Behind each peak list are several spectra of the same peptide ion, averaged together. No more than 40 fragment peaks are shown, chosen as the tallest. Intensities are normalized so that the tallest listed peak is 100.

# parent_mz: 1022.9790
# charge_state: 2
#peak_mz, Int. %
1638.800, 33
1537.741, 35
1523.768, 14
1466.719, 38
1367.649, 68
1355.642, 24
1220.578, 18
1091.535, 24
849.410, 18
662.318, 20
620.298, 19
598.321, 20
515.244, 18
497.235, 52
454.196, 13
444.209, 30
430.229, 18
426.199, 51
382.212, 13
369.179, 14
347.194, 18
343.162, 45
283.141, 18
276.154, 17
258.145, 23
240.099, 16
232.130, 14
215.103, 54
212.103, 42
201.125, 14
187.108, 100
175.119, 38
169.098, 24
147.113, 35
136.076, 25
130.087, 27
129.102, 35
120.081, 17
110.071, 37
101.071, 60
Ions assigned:
a2 187.108
y12-CH4SO 1367.649
immonium Q 101.071
b2 215.103
b5-H2O 497.235
b4-H2O 426.199
b3 343.162
y13-CH4SO 1466.719
y14-CH4SO 1537.741
y1-H2O 129.102
y1 147.113
y15-CH4SO 1638.800
b4 444.209
y1-NH3 130.087
y10-CH4SO 1091.535
int PA 169.098
y2-H2O 258.145
y6-CH4SO 598.321
y6 662.318
y4-CH4SO 430.229
b5 515.244
y11-CH4SO 1220.578
y3 347.194
immonium F 120.081
y2 276.154
Peptide call: DVQTAVFEIETQPAM[Oxidation]AEK + a sodium ion in place of a proton (+21.982 Da) (site open)
Reliability: fairly high, 90%

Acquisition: The analysed material came from Escherichia coli. Fragmentation method: HCD.